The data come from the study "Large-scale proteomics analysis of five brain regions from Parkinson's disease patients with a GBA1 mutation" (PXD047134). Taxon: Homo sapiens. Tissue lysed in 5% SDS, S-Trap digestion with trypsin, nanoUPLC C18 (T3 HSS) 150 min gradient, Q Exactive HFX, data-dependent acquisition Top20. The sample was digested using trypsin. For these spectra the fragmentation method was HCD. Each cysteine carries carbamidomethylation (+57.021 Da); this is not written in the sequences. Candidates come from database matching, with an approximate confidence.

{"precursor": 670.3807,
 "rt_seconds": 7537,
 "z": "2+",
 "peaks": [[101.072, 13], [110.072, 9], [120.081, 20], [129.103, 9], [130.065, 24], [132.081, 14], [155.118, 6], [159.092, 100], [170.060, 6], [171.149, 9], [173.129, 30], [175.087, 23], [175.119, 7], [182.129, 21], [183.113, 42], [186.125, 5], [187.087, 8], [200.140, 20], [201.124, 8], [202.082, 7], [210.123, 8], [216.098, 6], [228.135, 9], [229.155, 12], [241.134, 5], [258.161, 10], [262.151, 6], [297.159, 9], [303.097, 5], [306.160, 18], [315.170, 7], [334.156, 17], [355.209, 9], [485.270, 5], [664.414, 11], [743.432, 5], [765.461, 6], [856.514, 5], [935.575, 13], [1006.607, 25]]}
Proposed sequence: FWAGLTPVLHAK [probable, 90%]
PTMs: none | Chemical formula: C66H98N16O14 | Precursor error: +1.5 ppm | Matched intensity: 46% | Protein match: F-box/LRR-repeat protein 16 (FBXL16, Q8N461) | Residues whose order the peaks leave open: F1-W2, G4-L5, P7-L9, H10-K12
Matched peaks: 110.072 imm(H), 120.081 imm(F), 129.103 y1-H2O, 159.092 imm(W), 200.140 y2-H2O, 201.124 y2-NH3, 306.160 a2, 334.156 b2, 355.209 y3, 664.414 y6, 765.461 y7, 935.575 y9, 1006.607 y10
Probably mixed in: LGGSAVISLEGKPL [z=2] - 228.135 b3, 229.155 y2, 485.270 b6, 743.432 y7, 856.514 y8